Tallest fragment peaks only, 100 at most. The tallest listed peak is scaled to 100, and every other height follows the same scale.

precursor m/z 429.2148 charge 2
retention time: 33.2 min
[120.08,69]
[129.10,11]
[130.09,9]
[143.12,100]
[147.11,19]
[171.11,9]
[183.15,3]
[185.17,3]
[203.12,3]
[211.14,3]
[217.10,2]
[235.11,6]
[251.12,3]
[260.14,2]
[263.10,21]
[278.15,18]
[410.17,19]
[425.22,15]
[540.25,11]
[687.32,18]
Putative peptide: GLFDFMK - very high, 99%
Chemical formula: C41H60N8O10S; Calculated mass: 856.4153 Da; Error: -0.3 ppm; Matched intensity: 95%; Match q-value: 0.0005; Observed mass: 856.415 Da
Peak identities:
143.12 a2
120.08 imm F
263.10 int. FD
410.17 int. FDF
147.11 y1
687.32 y5
278.15 y2
425.22 y3
540.25 y4
129.10 y1-H2O
130.09 y1-NH3
171.11 b2
235.11 int. FD-CO
260.14 y2-H2O

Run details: The proteins had been digested by trypsin. The measurements were made on Q Exactive.